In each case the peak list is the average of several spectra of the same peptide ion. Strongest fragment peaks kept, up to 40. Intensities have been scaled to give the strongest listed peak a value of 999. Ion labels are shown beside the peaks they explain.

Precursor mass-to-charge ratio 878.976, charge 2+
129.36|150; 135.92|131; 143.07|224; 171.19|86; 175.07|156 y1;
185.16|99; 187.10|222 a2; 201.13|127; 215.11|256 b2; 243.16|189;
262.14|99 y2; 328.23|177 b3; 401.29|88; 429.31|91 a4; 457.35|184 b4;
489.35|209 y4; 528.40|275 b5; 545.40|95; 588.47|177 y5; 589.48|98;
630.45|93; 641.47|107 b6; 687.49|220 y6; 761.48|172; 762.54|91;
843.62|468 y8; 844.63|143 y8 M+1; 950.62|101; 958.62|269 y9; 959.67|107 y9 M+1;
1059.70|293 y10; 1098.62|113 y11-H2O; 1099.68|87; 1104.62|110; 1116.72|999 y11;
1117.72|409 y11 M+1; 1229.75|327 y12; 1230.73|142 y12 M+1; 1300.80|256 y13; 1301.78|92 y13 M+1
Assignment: DVLEALGTDGVVVNISR
Estimated confidence: 0.99
Molecular formula: C75H129N21O27 | Share of listed intensity explained: 75% | Backbone bonds with an ion: 13 of 16

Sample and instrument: The sample material stems from Zea mays. MS/MS fragmentation: HCD. Fragment m/z values are accurate only to about 0.5.